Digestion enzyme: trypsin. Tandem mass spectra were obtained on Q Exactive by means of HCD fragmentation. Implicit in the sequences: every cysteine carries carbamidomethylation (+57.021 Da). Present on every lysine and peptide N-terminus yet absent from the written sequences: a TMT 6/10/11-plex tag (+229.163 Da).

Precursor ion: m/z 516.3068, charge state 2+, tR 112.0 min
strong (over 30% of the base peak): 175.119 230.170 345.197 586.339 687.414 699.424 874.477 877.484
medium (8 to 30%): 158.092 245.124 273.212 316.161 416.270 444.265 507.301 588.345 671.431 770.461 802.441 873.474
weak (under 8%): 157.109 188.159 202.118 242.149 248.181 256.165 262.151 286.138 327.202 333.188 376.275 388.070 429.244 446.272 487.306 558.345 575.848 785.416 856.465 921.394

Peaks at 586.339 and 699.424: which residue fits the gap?
Gap of 113.085 observed, consistent with residue mass 113.084 for leucine or isoleucine (L/I).

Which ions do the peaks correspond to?
157.109 y1-H2O, 158.092 y1-NH3, 175.119 y1, 230.170 tag ion, 242.149 internal VAA, 245.124 y2-NH3, 256.165 internal AAL, 262.151 y2, 316.161 y3-NH3, 327.202 internal AALA, 333.188 y3, 345.197 b1, 416.270 a2, 429.244 y4-NH3, 444.265 b2, 446.272 y4, 487.306 a3, 507.301 prec-H2O++, 558.345 a4, 586.339 b4, 588.345 y6, 671.431 a5, 687.414 y7, 699.424 b5, 770.461 b6

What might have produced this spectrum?
DVAALASR, probability 99%

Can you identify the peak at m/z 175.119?
The ion y1 gives the peak at m/z 175.119; it corresponds to the last residue (R), charge 1+.

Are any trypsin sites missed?
None.